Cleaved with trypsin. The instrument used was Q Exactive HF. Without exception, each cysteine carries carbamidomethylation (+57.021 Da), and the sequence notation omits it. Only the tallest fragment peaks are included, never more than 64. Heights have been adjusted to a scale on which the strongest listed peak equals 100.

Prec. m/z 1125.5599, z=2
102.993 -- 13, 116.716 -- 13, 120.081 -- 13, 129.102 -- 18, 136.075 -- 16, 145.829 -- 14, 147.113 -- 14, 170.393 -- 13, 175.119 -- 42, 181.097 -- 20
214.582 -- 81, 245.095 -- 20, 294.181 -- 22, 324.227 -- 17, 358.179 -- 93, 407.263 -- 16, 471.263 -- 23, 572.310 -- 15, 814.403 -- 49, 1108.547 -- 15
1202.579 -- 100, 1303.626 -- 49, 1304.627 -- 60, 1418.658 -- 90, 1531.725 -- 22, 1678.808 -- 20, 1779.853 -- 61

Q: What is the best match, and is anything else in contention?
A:
1. M[+15.9949]PIITFIDTPGAYPGVGAEER: 99%

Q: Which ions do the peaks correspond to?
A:
| m/z | ion |
|---|---|
| 120.08 | F immonium |
| 136.08 | Y immonium |
| 175.12 | y(1) |
| 181.10 | b(2)-CH4SO |
| 245.10 | b(2) |
| 294.18 | b(3)-CH4SO |
| 324.23 | int. PII |
| 358.18 | b(3) |
| 407.26 | b(4)-CH4SO |
| 471.26 | b(4) |
| 572.31 | b(5) |
| 814.40 | y(8) |
| 1202.58 | y(12) |
| 1303.63 | y(13) |
| 1304.63 | y(13)+i |
| 1418.66 | y(14) |
| 1531.73 | y(15) |
| 1678.81 | y(16) |
| 1779.85 | y(17) |

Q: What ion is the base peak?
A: Ion y(12) is the peak at m/z 1202.579: the last 12 residues (PGAYPGVGAEER), charge 1+.

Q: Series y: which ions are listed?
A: y1, y8, y12, y13, y14, y15, y16 and y17.

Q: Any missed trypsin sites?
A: It has none.

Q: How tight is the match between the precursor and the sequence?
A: Theoretical m/z 1125.5592; mass error +0.6 ppm.